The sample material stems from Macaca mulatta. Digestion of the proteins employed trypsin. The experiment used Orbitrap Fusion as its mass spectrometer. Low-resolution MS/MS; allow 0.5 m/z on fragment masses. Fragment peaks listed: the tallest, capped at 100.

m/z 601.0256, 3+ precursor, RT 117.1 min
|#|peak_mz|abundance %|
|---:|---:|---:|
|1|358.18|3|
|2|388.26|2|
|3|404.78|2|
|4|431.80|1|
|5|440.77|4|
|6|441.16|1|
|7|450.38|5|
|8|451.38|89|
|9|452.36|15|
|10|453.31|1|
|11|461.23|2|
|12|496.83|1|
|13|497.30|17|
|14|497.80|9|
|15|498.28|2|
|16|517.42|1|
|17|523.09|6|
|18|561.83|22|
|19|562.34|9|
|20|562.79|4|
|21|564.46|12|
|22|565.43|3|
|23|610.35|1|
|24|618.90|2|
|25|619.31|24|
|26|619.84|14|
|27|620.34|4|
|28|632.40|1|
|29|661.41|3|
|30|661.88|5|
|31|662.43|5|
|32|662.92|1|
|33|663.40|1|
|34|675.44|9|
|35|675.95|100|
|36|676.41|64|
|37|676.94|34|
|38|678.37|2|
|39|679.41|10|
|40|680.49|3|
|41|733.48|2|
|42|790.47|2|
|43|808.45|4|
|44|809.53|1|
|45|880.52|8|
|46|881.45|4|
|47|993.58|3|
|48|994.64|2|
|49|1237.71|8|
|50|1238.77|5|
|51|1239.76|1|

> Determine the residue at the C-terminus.
K = lysine.

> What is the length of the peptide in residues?
Peptide length = 10 residues.

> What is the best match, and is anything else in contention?
[+304.2071]-LVDTFLEDIK[+304.2071]
ID confidence: high, 99%

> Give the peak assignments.
mz,ion
451.38,y1+ +K[+304.2071]
564.46,y2+ +I
679.41,y3+ +D
808.45,y4+ +E
404.78,y4++
517.42,b2+ +[+304.2071]-LV
632.40,b3+ +D
733.48,b4+ +T
880.52,b5+ +F
440.77,b5++
993.58,b6+ +L
497.30,b6++
561.83,b7++ +E
1237.71,b8+ +D
619.31,b8++
675.95,b9++ +I
661.41,y3-H2O+
662.43,y3-NH3+
452.36,y1+ iso1
565.43,y2+ iso1
680.49,y3+ iso1
809.53,y4+ iso1
881.45,b5+ iso1
994.64,b6+ iso1
1238.77,b8+ iso1

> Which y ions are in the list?
y1, y2, y3 and y4.

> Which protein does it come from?
Alpha-1-antitrypsin (LOC701220, A0A5F8ANV5), residues 151 to 160.

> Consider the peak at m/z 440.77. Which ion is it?
m/z 440.77 corresponds to b5++, i.e. the first 5 residues (LVDTF), charge 2+.

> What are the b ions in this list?
b2, b3, b4, b5, b6, b7, b8 and b9.